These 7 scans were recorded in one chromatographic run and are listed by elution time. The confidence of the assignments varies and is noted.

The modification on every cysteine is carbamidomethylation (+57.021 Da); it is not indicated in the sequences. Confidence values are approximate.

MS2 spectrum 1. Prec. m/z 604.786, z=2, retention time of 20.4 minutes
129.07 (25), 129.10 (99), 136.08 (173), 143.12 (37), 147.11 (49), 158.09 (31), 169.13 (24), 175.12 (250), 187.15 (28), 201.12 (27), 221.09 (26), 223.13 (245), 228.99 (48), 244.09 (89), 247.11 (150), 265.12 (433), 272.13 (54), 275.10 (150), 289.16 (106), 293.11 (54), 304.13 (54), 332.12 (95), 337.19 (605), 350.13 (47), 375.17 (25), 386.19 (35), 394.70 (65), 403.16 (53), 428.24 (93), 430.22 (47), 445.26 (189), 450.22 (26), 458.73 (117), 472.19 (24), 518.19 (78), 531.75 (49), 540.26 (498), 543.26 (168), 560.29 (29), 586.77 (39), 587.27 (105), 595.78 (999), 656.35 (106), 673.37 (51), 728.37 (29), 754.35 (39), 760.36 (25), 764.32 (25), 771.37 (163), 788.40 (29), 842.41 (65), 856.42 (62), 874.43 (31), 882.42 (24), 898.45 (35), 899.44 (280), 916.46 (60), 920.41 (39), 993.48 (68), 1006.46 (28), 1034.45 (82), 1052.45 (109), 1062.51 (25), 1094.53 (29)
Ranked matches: no confident match

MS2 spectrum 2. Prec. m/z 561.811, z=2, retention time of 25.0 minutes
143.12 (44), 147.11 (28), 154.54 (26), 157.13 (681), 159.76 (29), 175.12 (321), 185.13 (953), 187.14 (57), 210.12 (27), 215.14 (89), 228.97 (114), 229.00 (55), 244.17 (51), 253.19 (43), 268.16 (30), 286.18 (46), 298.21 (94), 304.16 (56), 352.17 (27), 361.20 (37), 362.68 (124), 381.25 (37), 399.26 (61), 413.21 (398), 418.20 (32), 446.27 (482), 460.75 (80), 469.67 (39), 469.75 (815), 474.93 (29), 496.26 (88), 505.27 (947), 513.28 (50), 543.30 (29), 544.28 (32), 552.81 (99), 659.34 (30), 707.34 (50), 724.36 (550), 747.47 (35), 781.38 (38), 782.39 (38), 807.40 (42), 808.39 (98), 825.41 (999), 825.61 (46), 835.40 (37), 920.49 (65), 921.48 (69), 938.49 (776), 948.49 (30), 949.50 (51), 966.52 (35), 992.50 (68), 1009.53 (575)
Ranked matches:
1. IALTYDK[+14.0157]ER	good
Peak annotations: 157.13 [a2], 175.12 [y1], 185.13 [b2], 187.14 [int. LT-CO], 215.14 [int. LT], 268.16 [int. ALT-H2O], 286.18 [int. ALT], 298.21 [b3], 304.16 [y2], 362.68 [y5(2+)], 381.25 [b4-H2O], 399.26 [b4], 413.21 [y6(2+)], 446.27 [y3], 460.75 [y7-H2O(2+)], 469.75 [y7(2+)], 496.26 [y8-H2O(2+)], 505.27 [y8(2+)], 552.81 [p-H2O(2+)], 659.34 [b6-H2O], 707.34 [y5-NH3], 724.36 [y5], 807.40 [y6-H2O], 808.39 [y6-NH3], 825.41 [y6], 920.49 [y7-H2O], 921.48 [y7-NH3], 938.49 [y7], 992.50 [y8-NH3], 1009.53 [y8]

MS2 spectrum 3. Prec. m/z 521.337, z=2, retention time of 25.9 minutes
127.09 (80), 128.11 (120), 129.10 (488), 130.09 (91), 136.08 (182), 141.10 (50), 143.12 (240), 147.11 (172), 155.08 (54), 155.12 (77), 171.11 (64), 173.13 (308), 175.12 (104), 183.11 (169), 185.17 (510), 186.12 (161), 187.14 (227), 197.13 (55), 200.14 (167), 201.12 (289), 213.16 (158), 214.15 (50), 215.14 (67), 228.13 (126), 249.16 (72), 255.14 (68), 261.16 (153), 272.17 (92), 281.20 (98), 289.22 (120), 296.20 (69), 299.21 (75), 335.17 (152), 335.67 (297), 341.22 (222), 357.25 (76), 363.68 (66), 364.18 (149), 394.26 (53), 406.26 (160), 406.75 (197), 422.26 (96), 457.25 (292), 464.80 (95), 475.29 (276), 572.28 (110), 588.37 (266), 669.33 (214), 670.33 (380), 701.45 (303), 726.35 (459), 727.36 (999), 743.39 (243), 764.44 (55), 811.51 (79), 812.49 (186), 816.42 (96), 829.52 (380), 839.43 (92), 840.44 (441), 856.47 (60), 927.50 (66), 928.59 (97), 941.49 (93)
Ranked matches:
1. IVQLIGEK[+14.0157]K	good
Peak annotations: 129.10 [y1-H2O], 130.09 [y1-NH3], 147.11 [y1], 185.17 [a2], 213.16 [b2], 289.22 [y2], 341.22 [b3], 406.26 [y7-H2O(2+)], 406.75 [y7-NH3(2+)], 464.80 [y8(2+)], 475.29 [y4], 588.37 [y5], 701.45 [y6], 811.51 [y7-H2O], 812.49 [y7-NH3], 829.52 [y7], 928.59 [y8]

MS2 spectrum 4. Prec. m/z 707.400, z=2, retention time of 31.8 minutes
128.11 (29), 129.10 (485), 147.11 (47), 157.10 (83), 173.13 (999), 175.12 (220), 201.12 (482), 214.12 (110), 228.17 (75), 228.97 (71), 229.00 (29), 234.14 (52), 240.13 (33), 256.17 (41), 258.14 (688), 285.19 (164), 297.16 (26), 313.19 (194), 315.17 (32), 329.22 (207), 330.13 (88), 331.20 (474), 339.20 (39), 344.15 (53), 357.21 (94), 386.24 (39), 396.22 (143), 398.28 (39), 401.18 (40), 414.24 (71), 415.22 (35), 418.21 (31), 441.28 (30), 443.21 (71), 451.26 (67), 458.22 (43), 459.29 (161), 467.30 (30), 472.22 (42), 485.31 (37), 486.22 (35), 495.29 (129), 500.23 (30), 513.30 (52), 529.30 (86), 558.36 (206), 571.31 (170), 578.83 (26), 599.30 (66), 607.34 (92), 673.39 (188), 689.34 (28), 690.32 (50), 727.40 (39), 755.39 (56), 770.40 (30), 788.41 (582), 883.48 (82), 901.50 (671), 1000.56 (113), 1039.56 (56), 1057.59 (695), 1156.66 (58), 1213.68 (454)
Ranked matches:
1. TVGVGVIN[+0.9840]DVKPSK	firm
Peak annotations: 129.10 [y1-H2O], 147.11 [y1], 157.10 [int. VG], 173.13 [a2], 201.12 [b2], 214.12 [int. GVG], 228.17 [int. VK], 234.14 [y2], 240.13 [b3-H2O], 256.17 [int. VGV], 258.14 [b3], 313.19 [y3-H2O], 329.22 [a4], 330.13 [int. N[+0.9840]DV], 331.20 [y3], 339.20 [b4-H2O], 344.15 [int. IN[+0.9840]D], 357.21 [b4], 386.24 [a5], 396.22 [b5-H2O], 414.24 [b5], 441.28 [y4-H2O], 443.21 [int. VIN[+0.9840]D], 451.26 [y8(2+)], 458.22 [int. N[+0.9840]DVK], 459.29 [y4], 485.31 [a6], 495.29 [b6-H2O], 513.30 [b6], 529.30 [y10(2+)], 558.36 [y5], 578.83 [y11(2+)], 607.34 [y12(2+)], 673.39 [y6], 770.40 [y7-H2O], 788.41 [y7], 883.48 [y8-H2O], 901.50 [y8], 1000.56 [y9], 1057.59 [y10], 1156.66 [y11], 1213.68 [y12]

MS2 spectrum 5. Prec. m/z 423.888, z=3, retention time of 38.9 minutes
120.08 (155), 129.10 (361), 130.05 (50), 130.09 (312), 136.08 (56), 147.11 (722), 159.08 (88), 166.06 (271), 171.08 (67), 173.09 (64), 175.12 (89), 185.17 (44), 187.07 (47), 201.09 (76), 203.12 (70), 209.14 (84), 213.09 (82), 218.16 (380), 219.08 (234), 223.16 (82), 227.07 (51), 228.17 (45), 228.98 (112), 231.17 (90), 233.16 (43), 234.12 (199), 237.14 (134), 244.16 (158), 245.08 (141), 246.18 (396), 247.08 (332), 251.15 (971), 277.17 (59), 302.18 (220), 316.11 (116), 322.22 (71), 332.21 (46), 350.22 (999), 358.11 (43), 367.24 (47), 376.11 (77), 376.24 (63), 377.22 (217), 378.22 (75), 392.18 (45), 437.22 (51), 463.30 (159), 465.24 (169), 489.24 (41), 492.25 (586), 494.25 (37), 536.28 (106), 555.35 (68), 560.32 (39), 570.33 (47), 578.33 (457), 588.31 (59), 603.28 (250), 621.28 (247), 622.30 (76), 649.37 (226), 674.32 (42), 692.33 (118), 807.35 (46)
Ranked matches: unassigned

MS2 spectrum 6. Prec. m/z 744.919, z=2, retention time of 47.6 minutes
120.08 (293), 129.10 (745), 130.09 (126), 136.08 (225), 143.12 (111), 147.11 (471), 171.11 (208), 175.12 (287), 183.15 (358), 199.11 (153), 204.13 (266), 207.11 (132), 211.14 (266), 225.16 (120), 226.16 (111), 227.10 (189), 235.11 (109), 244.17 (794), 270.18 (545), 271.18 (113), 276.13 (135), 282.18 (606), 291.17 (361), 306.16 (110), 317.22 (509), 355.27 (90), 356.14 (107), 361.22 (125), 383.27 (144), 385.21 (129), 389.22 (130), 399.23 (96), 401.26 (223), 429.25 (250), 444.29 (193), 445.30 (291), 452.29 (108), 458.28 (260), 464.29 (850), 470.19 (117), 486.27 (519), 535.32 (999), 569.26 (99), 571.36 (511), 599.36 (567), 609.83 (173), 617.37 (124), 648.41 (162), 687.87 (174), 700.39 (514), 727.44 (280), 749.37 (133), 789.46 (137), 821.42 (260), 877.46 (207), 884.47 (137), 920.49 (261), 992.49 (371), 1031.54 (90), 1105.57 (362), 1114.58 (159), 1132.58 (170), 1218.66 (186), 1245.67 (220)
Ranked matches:
1. KLSEID[+14.0157]PSFTLPK	tentative
2. KLSE[+14.0157]IDPSFTLPK	speculative
3. K[+14.0157]LSEIDPSFTLPK	speculative
Positional isomers that this scan does not fully resolve.
Peak annotations (best match): 120.08 [imm F], 129.10 [y1-H2O], 130.09 [y1-NH3], 147.11 [y1], 225.16 [b2-NH3], 226.16 [y2-H2O], 244.17 [y2], 700.39 [b6], 789.46 [y7], 884.47 [b8], 1031.54 [b9], 1114.58 [b10-H2O], 1132.58 [b10], 1245.67 [b11]

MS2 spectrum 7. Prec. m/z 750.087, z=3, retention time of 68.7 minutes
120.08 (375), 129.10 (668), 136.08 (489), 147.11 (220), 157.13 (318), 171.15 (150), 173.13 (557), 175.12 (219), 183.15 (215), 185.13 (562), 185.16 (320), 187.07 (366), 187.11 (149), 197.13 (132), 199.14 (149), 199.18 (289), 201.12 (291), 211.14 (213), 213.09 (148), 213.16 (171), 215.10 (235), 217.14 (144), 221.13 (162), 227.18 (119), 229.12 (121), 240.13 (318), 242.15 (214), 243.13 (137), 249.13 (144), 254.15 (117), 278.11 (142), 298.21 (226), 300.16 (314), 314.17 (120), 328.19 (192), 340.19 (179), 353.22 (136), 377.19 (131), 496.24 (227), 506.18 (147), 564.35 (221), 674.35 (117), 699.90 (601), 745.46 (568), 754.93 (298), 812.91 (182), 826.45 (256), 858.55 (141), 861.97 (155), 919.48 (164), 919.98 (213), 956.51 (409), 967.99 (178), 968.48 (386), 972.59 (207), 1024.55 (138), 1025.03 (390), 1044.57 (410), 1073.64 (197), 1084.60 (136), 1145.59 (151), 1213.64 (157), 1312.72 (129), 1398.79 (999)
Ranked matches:
1. IALIDAPLEVEKPELD[+14.0157]AEIR	tentative
2. IALIDAPLEVEKPELDAE[+14.0157]IR	speculative
3. IALIDAPLEVEKPE[+14.0157]LDAEIR	speculative
Positional isomers that this scan does not fully resolve.
Peak annotations (best match): 157.13 [a2], 175.12 [y1], 185.13 [b2], 298.21 [b3], 826.45 [y14(2+)], 861.97 [y15(2+)], 919.48 [y16(2+)], 919.98 [y16(2+) 13C], 956.51 [y8], 1084.60 [y9], 1213.64 [y10], 1312.72 [y11]

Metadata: Sample details: organism: Metallosphaera javensis; material: whole cells; treatment: none (host monoculture). Proteolysis: trypsin. Recorded with HCD fragmentation (instrument: Orbitrap Exploris 480).